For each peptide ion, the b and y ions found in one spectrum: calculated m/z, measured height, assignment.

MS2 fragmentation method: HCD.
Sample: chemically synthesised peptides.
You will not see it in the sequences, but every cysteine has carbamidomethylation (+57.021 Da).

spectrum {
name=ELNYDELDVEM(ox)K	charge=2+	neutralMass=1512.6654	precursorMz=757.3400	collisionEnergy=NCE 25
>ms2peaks
994.440(100) [y8];637.286(49) [y5];1271.546(42) [y10];
879.413(41) [y7];1157.503(40) [y9];750.370(39) [y6];
423.191(36) [y3];357.177(30) [b3];294.148(26) [y2];
522.259(25) [y4];243.134(24) [b2];636.277(14) [y10 2+];
147.113(8) [y1];520.240(8) [b4];635.267(7) [b5];
579.255(5) [y9 2+];764.310(4) [b6];992.421(4) [b8];
692.819(3) [y11 2+];877.394(3) [b7];1091.489(2) [b9];
1220.532(2) [b10]
}

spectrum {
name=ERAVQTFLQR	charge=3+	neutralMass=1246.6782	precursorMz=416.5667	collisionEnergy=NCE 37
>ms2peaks
416.262(100) [y3];175.119(50) [y1];286.151(42) [b2];
456.257(37) [b4];303.178(35) [y2];563.330(29) [y4];
357.188(27) [b3];664.378(20) [y5];584.315(19) [b5];
685.363(8) [b6];792.436(1) [y6]
}

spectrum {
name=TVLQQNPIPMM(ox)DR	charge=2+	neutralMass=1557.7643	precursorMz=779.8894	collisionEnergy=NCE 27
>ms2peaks
665.275(100) [y5];875.411(79) [y7];989.454(30) [y8];
201.123(25) [b2];1117.513(22) [y9];684.367(15) [b6];
442.266(8) [b4];679.831(8) [y11 2+];894.504(8) [b8];
314.207(7) [b3];623.289(7) [y10 2+];175.119(6) [y1];
570.325(6) [b5];1358.656(6) [y11];778.359(4) [y6];
437.181(3) [y3];781.420(2) [b7]
}

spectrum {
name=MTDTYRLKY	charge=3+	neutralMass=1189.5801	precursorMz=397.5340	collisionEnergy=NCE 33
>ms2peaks
843.472(100) [y6];742.425(56) [y5];182.081(49) [y1];
958.499(44) [y7];579.361(31) [y4];422.240(30) [y6 2+];
530.277(18) [y8 2+];479.753(15) [y7 2+];310.176(12) [y2];
233.095(6) [b2];371.716(5) [y5 2+]
}

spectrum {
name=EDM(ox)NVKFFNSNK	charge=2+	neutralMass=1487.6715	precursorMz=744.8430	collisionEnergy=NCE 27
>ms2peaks
622.808(100) [y10 2+];756.367(100) [y6];884.462(100) [y7];
147.113(67) [y1];462.231(67) [y4];609.299(67) [y5];
348.188(33) [y3]
}

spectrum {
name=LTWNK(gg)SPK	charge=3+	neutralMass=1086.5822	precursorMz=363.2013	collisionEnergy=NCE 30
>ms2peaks
687.378(100) [y5];244.166(90) [y2];331.198(84) [y3];
573.336(44) [y4];147.113(39) [y1];215.139(36) [b2];
873.458(10) [y6];437.233(7) [y6 2+];287.171(2) [y4 2+];
344.193(2) [y5 2+];471.246(2) [b7 2+]
}